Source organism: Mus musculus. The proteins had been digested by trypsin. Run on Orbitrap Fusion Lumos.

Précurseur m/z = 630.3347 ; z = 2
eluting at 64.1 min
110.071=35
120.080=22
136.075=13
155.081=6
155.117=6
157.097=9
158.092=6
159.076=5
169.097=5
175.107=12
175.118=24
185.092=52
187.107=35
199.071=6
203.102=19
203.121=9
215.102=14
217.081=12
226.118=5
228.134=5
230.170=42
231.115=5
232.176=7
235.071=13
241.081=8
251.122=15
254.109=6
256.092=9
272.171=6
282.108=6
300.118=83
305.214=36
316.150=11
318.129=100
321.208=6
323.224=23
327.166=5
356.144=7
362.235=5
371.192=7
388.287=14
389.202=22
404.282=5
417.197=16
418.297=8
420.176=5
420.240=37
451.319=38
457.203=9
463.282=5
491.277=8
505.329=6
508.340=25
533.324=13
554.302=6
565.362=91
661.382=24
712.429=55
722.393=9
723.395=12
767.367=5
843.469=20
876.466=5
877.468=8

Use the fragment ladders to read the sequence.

With m/z 630.3347 and charge 2+, the precursor has a neutral mass of 1258.655 Da.

From the C-terminus, the y series, with water plus one proton (19.018) as its origin:
y1 451.319: +432.301 = K(+304.21)
y2 508.340: +57.021 = G
y3 565.362: +57.022 = G
y4 712.429: +147.067 = F
y5 843.469: +131.040 = M
Step from the last y ion to MH+: 416.19 = an unassigned stretch

b series | from N-terminus | start H+ (1.007):
b2 203.102: +202.095 = perhaps A + M, or T + T (order unknown)
b3 318.129: +115.027 = D
b4 417.197: +99.068 = V

That gives [202.095]DVMFGGK(+304.21); these steps do not settle the rest.

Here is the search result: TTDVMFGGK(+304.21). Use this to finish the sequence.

TT weighs 202.095, for the gap of 202.095.
The peptide's calculated mass is 1258.655 Da.

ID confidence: secure
Ion assignments:
120.080 → immonium F
175.107 → a2
185.092 → b2-H2O
187.107 → int DV-CO
199.071 → int TD-H2O
203.102 → b2
203.121 → int VM-CO
215.102 → int DV
217.081 → int TD
231.115 → int VM
300.118 → b3-H2O
305.214 → tag ion
316.150 → int TDV
318.129 → b3
389.202 → a4
417.197 → b4
451.319 → y1
508.340 → y2
565.362 → y3
712.429 → y4
843.469 → y5